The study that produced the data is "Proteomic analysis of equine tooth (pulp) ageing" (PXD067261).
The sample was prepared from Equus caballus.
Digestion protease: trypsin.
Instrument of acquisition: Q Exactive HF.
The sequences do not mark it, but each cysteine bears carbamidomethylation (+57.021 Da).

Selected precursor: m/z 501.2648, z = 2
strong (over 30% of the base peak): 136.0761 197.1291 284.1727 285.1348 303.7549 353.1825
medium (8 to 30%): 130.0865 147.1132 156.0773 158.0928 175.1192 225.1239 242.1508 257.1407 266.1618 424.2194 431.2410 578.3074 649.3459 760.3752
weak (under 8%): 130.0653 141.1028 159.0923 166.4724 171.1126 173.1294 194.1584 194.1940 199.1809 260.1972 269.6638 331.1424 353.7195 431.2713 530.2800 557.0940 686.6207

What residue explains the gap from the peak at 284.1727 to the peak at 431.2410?
The gap comes to 147.0683. The residue that fits is phenylalanine (F), residue mass 147.0684.

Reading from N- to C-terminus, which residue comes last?
K, lysine.

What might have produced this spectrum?
[-17.0265]-QLQAFFHK
Reliability: 99%

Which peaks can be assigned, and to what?
197.13 → a2+
353.18 → b3+
284.17 → y2+
285.13 → int. FH
225.12 → b2+
266.16 → y2-H2O+
649.35 → y5+
147.11 → y1+
130.09 → y1-NH3+
431.24 → y3+
578.31 → y4+
242.15 → int. LQ
424.22 → b4+
760.38 → y6-NH3+
257.14 → int. FH-CO

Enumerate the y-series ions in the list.
y1, y2, y3, y4 and y5.